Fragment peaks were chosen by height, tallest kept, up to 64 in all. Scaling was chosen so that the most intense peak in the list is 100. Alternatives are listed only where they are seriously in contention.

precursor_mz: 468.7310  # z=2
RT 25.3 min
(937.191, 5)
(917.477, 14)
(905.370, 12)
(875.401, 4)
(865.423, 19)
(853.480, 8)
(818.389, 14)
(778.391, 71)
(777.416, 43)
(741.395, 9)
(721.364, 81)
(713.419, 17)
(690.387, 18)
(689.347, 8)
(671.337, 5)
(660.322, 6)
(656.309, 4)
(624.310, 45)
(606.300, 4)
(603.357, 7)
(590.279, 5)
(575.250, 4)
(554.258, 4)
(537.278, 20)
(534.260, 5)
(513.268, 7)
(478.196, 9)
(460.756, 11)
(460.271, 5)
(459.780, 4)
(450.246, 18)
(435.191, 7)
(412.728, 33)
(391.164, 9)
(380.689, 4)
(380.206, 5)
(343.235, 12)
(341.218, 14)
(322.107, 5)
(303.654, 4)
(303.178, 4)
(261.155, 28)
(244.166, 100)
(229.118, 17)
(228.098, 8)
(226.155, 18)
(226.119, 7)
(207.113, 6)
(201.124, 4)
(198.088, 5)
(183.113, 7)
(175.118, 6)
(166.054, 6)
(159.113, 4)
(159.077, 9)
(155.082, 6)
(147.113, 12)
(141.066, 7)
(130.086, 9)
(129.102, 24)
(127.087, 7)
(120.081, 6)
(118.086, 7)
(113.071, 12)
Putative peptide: ASGPSSFQR - 0.99
Mods: none; Precursor mass error: +1.4 ppm; Intensity explained: 34%; Bonds covered: 8 of 8; From protein: Smoothelin (SMTN, P53814); Residues: 318-326; Taxon: Homo sapiens; Observed mass: 935.447 Da
Fragment annotation: 120.081 Imm-F; 141.066 b(2)-18; 159.077 b(2); 175.118 y(1); 198.088 b(3)-18; 303.178 y(2); 303.654 y(5)-18^2; 380.689 y(7)-18^2; 450.246 y(3); 537.278 y(4); 606.300 y(5)-18; 624.310 y(5); 721.364 y(6); 778.391 y(7); 865.423 y(8)
Apparently also in the isolation window: GTSSM[Oxidation]IVPK (2+, m/z 468.25): 147.113 y(1); 244.166 y(2); 343.235 y(3); 603.357 y(5); 690.387 y(6); 777.416 y(7)

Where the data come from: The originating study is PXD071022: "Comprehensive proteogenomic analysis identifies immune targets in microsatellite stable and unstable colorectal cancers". The origin of the sample is Homo sapiens. Sample conditions: material: primary tumor tissue (colon); clinical group: gastrointestinal stromal tumor; extract: HLA class I peptides (W6/32 immunoprecipitation). Protease treatment was omitted before the peptides were measured. Spectrometer: Orbitrap Ascend.